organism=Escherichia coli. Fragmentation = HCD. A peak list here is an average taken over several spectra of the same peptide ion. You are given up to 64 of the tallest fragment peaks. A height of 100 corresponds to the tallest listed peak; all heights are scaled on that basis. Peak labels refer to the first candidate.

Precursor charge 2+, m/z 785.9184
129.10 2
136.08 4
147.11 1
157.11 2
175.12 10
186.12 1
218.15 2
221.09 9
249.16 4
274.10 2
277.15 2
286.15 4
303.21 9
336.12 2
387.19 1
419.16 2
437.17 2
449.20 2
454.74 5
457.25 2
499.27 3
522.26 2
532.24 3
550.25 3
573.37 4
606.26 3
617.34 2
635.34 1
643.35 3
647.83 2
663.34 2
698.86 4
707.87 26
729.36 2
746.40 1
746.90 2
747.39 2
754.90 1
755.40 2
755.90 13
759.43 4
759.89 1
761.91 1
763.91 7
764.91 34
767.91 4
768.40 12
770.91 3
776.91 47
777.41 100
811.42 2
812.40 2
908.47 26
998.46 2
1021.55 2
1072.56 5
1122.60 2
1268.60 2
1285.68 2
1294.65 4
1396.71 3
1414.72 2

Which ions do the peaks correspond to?
175.12 y1 +R | 573.37 y5 | 759.43 y7 +GE | 1072.56 y10 +PSE | 1285.68 y12 +GR | 643.35 y12^2 | 1414.72 y13 +E | 707.87 y13^2 | 286.15 b2 +RE | 499.27 b4 +GR | 812.40 b7 +PSE | 998.46 b9 +GE | 663.34 b12^2 +TLI | 1396.71 b13 +A | 698.86 b13^2 | 157.11 y1-18 | 776.91 precursor-18^2 | 777.41 precursor-17^2 | 274.10 int(SEG)

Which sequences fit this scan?
1. REGRPSEGETLIAR: 99%